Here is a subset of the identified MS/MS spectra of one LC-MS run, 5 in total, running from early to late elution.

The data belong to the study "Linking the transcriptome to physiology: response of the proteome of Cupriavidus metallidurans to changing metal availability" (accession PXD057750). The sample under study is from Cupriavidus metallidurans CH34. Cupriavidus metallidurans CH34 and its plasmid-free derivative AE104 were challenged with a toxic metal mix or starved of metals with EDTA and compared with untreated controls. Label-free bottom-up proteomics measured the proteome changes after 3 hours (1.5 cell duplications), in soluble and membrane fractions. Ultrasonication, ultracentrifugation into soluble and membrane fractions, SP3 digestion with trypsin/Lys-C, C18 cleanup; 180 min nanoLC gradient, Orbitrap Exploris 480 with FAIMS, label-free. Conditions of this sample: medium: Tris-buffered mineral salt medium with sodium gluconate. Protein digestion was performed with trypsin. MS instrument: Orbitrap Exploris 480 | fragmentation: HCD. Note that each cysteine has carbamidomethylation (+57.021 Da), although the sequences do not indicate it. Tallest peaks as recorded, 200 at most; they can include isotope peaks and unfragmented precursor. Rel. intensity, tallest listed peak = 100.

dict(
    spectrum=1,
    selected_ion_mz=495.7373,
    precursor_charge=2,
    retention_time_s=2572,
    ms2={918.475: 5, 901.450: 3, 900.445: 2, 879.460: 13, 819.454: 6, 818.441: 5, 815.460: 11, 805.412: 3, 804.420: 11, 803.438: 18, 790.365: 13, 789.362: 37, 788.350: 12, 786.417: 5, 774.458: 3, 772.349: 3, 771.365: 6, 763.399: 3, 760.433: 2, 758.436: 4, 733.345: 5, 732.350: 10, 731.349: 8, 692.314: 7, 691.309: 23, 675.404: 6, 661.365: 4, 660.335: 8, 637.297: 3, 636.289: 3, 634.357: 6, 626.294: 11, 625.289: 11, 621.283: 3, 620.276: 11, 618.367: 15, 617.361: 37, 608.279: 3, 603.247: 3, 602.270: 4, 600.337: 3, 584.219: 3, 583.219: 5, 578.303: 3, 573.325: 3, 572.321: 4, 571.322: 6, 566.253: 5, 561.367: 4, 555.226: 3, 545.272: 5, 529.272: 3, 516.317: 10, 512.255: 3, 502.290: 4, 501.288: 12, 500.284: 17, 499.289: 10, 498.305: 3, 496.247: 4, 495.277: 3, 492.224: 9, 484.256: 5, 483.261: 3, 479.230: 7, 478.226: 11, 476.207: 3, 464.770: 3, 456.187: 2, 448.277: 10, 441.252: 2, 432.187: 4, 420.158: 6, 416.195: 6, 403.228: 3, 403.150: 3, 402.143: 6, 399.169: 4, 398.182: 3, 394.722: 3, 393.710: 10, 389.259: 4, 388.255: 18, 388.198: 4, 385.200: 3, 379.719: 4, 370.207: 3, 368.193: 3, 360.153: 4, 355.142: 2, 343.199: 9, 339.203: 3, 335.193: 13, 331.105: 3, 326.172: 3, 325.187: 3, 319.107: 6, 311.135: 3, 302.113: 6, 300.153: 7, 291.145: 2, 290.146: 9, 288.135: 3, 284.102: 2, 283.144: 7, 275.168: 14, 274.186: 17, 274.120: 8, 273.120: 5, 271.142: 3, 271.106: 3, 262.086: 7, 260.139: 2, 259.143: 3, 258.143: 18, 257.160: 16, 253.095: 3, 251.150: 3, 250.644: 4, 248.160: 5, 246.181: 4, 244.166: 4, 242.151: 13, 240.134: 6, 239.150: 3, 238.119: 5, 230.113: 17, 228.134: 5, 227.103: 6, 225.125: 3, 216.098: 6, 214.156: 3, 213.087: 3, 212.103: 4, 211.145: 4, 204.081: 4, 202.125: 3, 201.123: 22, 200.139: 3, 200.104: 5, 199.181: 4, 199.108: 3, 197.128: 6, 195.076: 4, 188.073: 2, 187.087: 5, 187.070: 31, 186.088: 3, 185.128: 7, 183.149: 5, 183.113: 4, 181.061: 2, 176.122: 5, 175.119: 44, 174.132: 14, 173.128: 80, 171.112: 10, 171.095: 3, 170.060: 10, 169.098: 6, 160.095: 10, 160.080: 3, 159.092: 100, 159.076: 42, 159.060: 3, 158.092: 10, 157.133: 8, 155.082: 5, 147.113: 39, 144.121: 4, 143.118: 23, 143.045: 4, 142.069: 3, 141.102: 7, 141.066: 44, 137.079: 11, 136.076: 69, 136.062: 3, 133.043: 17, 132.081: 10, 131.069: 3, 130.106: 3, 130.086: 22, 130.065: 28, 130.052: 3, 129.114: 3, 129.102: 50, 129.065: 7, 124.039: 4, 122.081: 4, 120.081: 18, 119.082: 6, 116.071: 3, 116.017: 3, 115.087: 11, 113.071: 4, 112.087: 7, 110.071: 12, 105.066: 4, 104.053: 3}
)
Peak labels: immonium M (104.05), immonium R-NH3 (112.09), immonium R (129.11), y1-NH3 (158.09), a2 (159.08), a2 iso1 (160.08), y1 (175.12), y1 iso1 (176.12), b2 (187.07), b2 iso1 (188.07), y2-NH3 (273.12), y2 (290.15), b3 (300.15), y4 (492.22), y5-H2O (602.27), y5-NH3 (603.25), y5 (620.28), y5 iso1 (621.28), y6 (691.31), y6 iso1 (692.31)
Match: DALAQAMDR
Certainty: 90%
PTMs: none
Protein's organism: Cupriavidus metallidurans

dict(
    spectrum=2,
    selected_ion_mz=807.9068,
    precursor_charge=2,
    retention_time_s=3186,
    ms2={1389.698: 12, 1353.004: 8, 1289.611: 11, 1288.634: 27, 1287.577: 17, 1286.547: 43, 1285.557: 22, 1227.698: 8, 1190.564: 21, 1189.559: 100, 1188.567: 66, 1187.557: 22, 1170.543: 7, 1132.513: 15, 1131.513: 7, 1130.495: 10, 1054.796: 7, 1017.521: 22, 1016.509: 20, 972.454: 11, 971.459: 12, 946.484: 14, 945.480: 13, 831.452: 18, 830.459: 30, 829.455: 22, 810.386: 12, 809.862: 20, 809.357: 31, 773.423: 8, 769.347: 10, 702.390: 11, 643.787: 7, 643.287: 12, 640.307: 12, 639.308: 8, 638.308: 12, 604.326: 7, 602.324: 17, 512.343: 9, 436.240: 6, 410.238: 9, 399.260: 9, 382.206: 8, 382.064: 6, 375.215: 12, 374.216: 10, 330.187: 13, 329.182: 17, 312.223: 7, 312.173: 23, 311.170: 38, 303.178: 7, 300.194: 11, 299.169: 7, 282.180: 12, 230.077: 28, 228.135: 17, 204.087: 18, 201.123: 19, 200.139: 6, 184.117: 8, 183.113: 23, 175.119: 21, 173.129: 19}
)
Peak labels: y1 (175.12), a3 (200.14), b3 (228.14), int. VTV-H2O (282.18), int. VTV (300.19), y2 (303.18), b4-H2O (311.17), b4 (329.18), y3 (374.22), b5-H2O (410.24), y5 (602.32), y8 (829.46), y12-NH3 (1170.54), y12 (1187.56)
Match: GAVTVGDADGAVVEAQR
Certainty: 99%
PTMs: none
Protein's organism: Cupriavidus metallidurans

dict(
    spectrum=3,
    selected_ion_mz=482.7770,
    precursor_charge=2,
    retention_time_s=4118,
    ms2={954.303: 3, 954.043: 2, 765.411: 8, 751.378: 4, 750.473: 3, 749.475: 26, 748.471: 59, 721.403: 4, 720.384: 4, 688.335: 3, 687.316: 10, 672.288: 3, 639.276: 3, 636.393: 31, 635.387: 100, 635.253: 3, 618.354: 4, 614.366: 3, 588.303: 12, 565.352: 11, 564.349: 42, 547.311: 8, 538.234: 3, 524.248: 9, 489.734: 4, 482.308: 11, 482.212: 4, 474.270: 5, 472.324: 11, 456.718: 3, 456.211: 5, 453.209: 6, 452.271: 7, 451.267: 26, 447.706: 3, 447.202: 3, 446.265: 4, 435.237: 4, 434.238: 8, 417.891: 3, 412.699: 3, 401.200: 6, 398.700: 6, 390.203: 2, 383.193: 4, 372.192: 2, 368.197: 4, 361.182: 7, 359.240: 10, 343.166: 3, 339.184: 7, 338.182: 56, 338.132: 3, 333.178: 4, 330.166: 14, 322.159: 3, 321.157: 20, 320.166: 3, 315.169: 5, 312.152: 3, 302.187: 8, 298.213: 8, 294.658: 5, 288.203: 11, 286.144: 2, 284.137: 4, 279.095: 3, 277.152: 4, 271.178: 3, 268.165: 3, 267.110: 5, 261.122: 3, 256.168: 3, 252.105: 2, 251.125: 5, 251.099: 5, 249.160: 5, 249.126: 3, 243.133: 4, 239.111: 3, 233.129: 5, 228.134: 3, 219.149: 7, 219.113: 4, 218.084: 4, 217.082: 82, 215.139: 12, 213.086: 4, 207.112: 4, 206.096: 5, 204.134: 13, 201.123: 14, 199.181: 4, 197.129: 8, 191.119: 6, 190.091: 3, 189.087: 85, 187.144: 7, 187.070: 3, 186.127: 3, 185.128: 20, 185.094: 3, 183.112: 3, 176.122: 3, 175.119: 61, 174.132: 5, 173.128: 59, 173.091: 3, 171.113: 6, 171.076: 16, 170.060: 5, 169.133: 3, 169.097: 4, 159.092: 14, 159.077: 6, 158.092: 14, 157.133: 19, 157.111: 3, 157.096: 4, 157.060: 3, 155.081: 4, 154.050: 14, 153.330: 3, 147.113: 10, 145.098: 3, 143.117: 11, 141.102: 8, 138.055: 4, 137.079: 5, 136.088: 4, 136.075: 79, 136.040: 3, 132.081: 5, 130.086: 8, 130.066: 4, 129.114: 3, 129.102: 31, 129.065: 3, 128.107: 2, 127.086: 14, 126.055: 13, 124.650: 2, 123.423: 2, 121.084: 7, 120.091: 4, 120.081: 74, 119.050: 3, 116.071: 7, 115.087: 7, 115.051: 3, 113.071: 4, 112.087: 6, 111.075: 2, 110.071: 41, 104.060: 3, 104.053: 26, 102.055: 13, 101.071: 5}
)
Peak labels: immonium E (102.06), immonium R-NH3 (112.09), immonium R (129.11), immonium Y (136.08), immonium Y iso1 (137.08), int. IA-CO (157.13), y1-NH3 (158.09), y1 (175.12), y1 iso1 (176.12), int. IA (185.13), a2 (189.09), a2 iso1 (190.09), int. EI-CO (215.14), b2 (217.08), b2 iso1 (218.08), int. EI (243.13), int. LY-CO (249.16), int. LY (277.15), int. IAI (298.21), b3-H2O (312.15), y2-NH3 (321.16), y2-NH3 iso1 (322.16), b3 (330.17), y2 (338.18), y2 iso1 (339.18), b4-H2O (383.19), b4 (401.20), y3-NH3 (434.24), y3-NH3 iso1 (435.24), y3 (451.27), y3 iso1 (452.27), y4 (564.35), y4 iso1 (565.35), y5-NH3 (618.35), y5 (635.39), y5 iso1 (636.39), y6 (748.47), y6 iso1 (749.48), y6 iso2 (750.47)
Match: SEIAILYR
Certainty: 99%
PTMs: none
Protein's organism: Cupriavidus metallidurans

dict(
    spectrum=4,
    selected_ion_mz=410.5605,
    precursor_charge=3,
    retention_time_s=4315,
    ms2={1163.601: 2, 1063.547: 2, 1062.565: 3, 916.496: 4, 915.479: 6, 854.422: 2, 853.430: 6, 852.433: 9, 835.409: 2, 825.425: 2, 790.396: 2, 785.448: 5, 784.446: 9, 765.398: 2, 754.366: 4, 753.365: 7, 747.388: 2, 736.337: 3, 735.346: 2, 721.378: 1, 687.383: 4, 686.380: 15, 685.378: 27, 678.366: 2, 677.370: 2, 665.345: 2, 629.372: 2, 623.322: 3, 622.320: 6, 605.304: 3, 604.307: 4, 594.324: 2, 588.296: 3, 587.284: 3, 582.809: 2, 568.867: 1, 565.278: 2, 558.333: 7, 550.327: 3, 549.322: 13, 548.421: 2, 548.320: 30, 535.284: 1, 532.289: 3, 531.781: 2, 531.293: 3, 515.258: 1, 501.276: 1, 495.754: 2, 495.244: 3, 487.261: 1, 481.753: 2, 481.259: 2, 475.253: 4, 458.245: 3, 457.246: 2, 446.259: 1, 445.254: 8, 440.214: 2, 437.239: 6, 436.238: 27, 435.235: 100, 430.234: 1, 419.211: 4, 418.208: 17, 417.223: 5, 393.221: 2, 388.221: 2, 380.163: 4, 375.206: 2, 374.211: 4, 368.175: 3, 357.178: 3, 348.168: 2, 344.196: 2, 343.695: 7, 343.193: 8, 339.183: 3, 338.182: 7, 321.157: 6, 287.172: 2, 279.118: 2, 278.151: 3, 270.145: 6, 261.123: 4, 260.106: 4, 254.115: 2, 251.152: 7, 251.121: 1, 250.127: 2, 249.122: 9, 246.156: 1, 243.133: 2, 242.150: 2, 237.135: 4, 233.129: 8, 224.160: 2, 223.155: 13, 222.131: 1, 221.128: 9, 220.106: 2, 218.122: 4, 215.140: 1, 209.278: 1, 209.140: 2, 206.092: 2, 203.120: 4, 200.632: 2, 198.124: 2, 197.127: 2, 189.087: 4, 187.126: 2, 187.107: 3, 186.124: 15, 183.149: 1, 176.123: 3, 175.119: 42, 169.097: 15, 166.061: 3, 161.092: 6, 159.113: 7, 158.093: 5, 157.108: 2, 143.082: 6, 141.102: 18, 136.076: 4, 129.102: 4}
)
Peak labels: y1-H2O (157.11), y1-NH3 (158.09), y1 (175.12), y1 iso1 (176.12), a2 (215.14), b2 (243.13), y2 (246.16), y3 (374.21), y4 (445.25), y4 iso1 (446.26), y5 (558.33), y6 (629.37)
Match: EIMQVALAQAR
Certainty: 90%
PTMs: none
Protein's organism: Cupriavidus metallidurans

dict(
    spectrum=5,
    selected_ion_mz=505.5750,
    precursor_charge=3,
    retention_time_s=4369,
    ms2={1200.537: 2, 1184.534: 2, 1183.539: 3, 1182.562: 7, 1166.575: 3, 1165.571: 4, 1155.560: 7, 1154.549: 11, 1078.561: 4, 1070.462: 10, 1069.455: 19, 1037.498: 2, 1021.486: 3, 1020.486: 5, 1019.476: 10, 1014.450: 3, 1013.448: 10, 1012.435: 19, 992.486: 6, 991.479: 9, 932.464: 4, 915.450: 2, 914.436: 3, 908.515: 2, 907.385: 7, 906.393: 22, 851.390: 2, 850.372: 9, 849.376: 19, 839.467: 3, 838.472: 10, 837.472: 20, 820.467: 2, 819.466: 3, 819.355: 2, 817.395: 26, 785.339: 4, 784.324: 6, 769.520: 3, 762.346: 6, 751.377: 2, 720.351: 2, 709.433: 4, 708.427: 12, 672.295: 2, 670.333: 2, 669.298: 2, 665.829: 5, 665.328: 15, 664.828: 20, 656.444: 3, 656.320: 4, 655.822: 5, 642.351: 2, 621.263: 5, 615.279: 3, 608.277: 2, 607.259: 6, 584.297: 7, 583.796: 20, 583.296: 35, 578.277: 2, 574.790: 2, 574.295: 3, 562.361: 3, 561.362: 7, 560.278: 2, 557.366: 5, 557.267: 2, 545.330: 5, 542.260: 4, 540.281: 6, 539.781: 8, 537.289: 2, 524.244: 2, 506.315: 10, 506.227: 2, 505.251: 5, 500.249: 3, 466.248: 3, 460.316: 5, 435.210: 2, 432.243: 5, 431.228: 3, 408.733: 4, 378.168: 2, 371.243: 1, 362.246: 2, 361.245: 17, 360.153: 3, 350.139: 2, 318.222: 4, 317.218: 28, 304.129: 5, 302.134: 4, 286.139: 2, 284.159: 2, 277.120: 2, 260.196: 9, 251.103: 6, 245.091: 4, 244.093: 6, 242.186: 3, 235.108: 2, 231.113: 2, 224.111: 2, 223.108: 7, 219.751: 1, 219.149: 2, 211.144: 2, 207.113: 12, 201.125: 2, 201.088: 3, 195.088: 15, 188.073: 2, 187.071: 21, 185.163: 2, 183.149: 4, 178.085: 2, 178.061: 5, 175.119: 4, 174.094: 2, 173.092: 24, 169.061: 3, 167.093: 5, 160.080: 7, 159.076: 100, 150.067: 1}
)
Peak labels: a2 (159.08), a2 iso1 (160.08), b2-H2O (169.06), b2 (187.07), b2 iso1 (188.07), y2-H2O (242.19), y2 (260.20), int. IDG (286.14), y3 (317.22), y3 iso1 (318.22), b3 (350.14), y7++ (408.73), y4 (432.24), y8++ (466.25), int. DRDI (500.25), y9++ (539.78), y9++ iso1 (540.28), y5 (545.33), y10-H2O++ (574.30), y10++ (583.30), y10++ iso1 (583.80), y10++ iso2 (584.30), y6-H2O (642.35), y11-H2O++ (655.82), y11-H2O++ iso1 (656.32), y11++ (664.83), y11++ iso1 (665.33), y11++ iso2 (665.83), y9 (1078.56)
Match: DAYSFDRDIDGLK
Certainty: 99%
PTMs: none
Protein's organism: Cupriavidus metallidurans
Apparently also in the isolation window: TAEFTVTLK, charge 2, m/z 505.28; its peaks: b2 (173.09), b3 (302.13), y3 (361.25), y4 (460.32), y5 (561.36), y6 (708.43), y7 (837.47), y8 (908.52)